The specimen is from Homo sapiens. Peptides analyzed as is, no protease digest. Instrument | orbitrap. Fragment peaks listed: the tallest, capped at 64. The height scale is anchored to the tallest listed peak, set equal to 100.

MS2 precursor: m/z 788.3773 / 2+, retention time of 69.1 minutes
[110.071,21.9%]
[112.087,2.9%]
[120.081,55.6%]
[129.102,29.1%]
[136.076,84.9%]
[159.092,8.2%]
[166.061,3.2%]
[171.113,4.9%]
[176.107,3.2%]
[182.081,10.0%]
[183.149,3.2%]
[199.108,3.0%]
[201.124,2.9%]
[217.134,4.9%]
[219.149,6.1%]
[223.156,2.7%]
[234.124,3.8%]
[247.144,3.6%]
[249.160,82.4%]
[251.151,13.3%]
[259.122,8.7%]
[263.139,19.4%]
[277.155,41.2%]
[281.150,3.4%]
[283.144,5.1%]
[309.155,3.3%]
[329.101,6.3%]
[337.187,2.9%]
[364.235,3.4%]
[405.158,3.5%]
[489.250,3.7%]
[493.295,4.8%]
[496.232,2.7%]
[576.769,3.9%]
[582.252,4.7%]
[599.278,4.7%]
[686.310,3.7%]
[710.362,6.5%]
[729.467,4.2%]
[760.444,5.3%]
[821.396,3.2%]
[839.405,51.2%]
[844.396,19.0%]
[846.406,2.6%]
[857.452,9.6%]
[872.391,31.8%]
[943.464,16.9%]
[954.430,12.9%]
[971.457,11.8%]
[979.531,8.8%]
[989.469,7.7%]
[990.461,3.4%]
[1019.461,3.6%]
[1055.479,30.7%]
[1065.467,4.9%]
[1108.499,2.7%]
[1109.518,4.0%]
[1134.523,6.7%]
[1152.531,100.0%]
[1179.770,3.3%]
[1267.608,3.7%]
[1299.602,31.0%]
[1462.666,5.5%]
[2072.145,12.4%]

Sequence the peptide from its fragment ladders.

The precursor's neutral mass is 1574.740 Da, given m/z 788.3773 and charge 2+.

y ladder, starting at 19.018 for water plus a proton, read from the C-terminus:
y1 182.081: +163.063 = Y
y2 281.150: +99.069 = V
y? 710.362: +429.212 = an unassigned stretch
y? 839.405: +129.043 = E
y? 954.430: +115.025 = D
y? 1055.479: +101.049 = T
y? 1152.531: +97.052 = P
y? 1299.602: +147.071 = F
y? 1462.666: +163.064 = Y
What remains between the final y ion and the whole peptide (MH+)? 113.08 = L/I

For the b series, read from the N-terminus and start from a proton (1.007):
b2 277.155: +276.148 = perhaps L/I + Y (order unknown)
b? 1109.518: +832.363 = an unassigned stretch
MH+ minus water minus the last b ion: 448.22 = an unassigned stretch

Joining the ladders at b 1109.518 and y 710.362: 243.13 = perhaps D + K, or R + S (order unknown)
Joining the ladders at b 1109.518 and y 281.150: 186.09 = W

From these steps alone: LYFPTDE<243.13>WVY. Mass does not tell L from I, so L stands for either.

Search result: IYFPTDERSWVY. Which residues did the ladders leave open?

Gap 243.13 -> RS (243.133)
Its calculated mass is 1574.741 Da, and the precursor gives 1574.740.

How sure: secure
Fragment ions: y9 (1152.53), immonium Y (136.08), a2 (249.16), immonium F (120.08), y6 (839.41), b2 (277.16), y10 (1299.60), y8 (1055.48), y2-18 (263.14), y7 (954.43), y1 (182.08), immonium W (159.09), y9-18 (1134.52), y5 (710.36), y11 (1462.67), internal PT-28 (171.11), internal PTDER (599.28), b9 (1109.52), y9(2+) (576.77), internal PTDERS (686.31), y2 (281.15), y6-18 (821.40), internal PT (199.11), immonium R-17 (112.09)